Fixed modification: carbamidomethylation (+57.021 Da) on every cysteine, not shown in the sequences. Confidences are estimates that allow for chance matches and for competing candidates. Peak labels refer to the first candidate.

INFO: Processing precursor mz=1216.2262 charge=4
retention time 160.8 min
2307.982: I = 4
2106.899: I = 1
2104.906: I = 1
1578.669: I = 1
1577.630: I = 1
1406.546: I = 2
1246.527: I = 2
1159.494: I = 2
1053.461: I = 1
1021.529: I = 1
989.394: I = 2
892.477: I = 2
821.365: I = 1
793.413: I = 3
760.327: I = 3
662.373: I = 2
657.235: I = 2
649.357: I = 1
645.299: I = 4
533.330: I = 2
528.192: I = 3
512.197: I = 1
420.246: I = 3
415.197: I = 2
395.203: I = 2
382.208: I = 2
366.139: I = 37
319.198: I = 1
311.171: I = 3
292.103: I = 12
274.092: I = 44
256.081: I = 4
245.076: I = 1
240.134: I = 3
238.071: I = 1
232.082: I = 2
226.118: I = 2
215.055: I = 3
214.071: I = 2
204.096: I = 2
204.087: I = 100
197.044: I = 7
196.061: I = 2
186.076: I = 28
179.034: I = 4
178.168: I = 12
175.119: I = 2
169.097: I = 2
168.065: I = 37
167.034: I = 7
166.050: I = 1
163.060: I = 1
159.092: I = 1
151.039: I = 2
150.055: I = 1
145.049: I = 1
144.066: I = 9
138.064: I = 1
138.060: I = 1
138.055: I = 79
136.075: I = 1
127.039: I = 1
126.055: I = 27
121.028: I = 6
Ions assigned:
- imm. Y, 136.075
- HexNAc fragment, 138.055
- HexNAc fragment, 144.066
- imm. W, 159.092
- HexNAc-2H2O, 168.065
- y1, 175.119
- HexNAc-H2O, 186.076
- HexNAc, 204.087
- NeuAc-H2O, 274.092
- NeuAc, 292.103
- HexHexNAc, 366.139
- y3, 395.203
- b3, 415.197
- HexHexNAcFuc, 512.197
- Hex2HexNAc, 528.192
- y5, 645.299
- HexHexNAcNeuAc, 657.235
- y6, 760.327
- y8, 989.394
- y10, 1159.494
- y11, 1246.527
- y12, 1406.546
- y14, 1577.630
- Y0, 2104.906
- Y1, 2307.982
Shortlist: {"LDWLGN(+2756.99)CSGLNDDSYGYR": "90%"}
Theoretical neutral mass: 4860.8847 Da | Backbone bonds with an ion: 10 of 17 | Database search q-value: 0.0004 | Neutral mass: 4860.876 Da | Order not fixed by the main ion series: L1-W3, G5-N6, G9-L10, N11-D12, S14-Y15, G16-Y17

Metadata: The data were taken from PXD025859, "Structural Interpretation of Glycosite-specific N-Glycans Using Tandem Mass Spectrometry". The sample: organism: Mus musculus; material: brain; treatment: untreated; extract: C18 desalting, MAX then HILIC glycopeptide enrichment. Cleaved with trypsin. Acquisition details: instrument Orbitrap Fusion Lumos, fragmentation HCD.